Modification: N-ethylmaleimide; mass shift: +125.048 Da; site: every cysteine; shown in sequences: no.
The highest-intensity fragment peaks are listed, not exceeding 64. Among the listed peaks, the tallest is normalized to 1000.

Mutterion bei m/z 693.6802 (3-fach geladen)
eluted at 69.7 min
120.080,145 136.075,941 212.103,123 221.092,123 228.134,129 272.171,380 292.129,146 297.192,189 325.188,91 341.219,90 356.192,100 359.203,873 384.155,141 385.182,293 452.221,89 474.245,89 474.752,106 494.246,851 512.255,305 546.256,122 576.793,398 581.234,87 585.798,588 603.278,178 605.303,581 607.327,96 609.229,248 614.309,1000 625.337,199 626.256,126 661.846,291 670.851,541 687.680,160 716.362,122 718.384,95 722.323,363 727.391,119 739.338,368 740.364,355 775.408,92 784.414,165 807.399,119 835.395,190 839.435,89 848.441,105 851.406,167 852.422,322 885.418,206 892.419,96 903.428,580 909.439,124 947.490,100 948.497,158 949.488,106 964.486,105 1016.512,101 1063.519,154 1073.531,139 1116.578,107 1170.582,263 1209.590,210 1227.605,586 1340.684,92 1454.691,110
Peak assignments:
  136.075 immonium Y
  212.103 internal-GPG
  221.092 b2
  228.134 internal-NL
  272.171 y2
  292.129 internal-YQ
  325.188 internal-IGPG
  341.219 internal-NLI
  356.192 internal-QNL
  359.203 y3
  384.155 b3
  452.221 y7(2+)
  494.246 y4-H2O
  512.255 y4
  546.256 internal-PGLYD
  576.793 y10-H2O(2+)
  585.798 y10(2+)
  605.303 y11-H2O(2+)
  607.327 y5-H2O
  609.229 b5-NH3
  614.309 y11(2+)
  625.337 y5
  626.256 b5
  661.846 y12-H2O(2+)
  670.851 y12(2+)
  687.680 p-H2O(3+)
  718.384 y13-H2O(2+)
  722.323 b6-NH3
  727.391 y13(2+)
  739.338 b6
  740.364 y6
  775.408 y14-H2O(2+)
  784.414 y14(2+)
  835.395 b7-NH3
  839.435 y15-H2O(2+)
  848.441 y15(2+)
  852.422 b7
  885.418 y7-H2O
  892.419 b8-NH3
  903.428 y7
  909.439 b8
  949.488 y17-H2O(2+)
  1016.512 y8
  1063.519 b10
  1073.531 y9
  1170.582 y10
  1209.590 y11-H2O
  1227.605 y11
  1340.684 y12
  1454.691 b13
Sequences that fit:
* YGYQNLIGPGLYDIH[Oxidation]SPR 0.90
Monoisotopic mass: 2078.0221 Da | Mass error: -1.6 ppm | Explained intensity: 87% | Cleavages seen: 15 of 17 | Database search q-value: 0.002 | Protein match: 5-methyltetrahydropteroyltriglutamate--homocysteine S-methyltransferase (AAT19DRAFT_9825, A0A2T0A131) | Location: 691-708 | Taxon: Rhodotorula toruloides

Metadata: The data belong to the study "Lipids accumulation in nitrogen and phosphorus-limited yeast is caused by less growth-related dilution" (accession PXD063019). Species in the dataset: Yarrowia lipolytica and Rhodotorula toruloides. Sample details: strain: IFO0880; material: cells; method: label-free data-dependent acquisition, Orbitrap Fusion Lumos. The peptides come from proteins digested with trypsin. Precursors were fragmented using HCD.